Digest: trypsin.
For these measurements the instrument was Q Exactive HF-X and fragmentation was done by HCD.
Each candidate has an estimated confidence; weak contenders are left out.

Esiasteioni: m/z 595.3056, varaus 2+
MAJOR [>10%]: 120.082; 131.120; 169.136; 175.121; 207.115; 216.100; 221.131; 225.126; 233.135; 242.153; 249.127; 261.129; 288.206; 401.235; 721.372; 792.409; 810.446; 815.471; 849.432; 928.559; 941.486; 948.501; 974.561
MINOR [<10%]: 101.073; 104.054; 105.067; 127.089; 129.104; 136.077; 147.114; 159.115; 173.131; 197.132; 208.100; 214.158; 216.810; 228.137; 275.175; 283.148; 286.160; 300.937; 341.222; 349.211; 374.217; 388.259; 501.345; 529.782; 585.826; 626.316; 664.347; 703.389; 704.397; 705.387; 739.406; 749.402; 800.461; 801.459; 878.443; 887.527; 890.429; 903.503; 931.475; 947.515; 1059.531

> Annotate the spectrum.
y1+ at 147.114, y3+ at 349.211, y5+ at 626.316, y6+ at 739.406, y7+ at 810.446, y8+ at 941.486, b2+ at 249.127, y1-H2O+ at 129.104, a2+ at 221.131, imm(M) at 104.054, imm(F) at 120.082, imm(Y) at 136.077

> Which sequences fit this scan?
TFMAINYTTK [99%]
Likely interfering peptide: LQVGAGFNDIR, charge 2, m/z 595.33; its peaks: y1+ at 175.121, b2+ at 242.153, y2+ at 288.206, b3+ at 341.222, y5+ at 664.347, y6+ at 721.372, y7+ at 792.409, y8+ at 849.432, y9+ at 948.501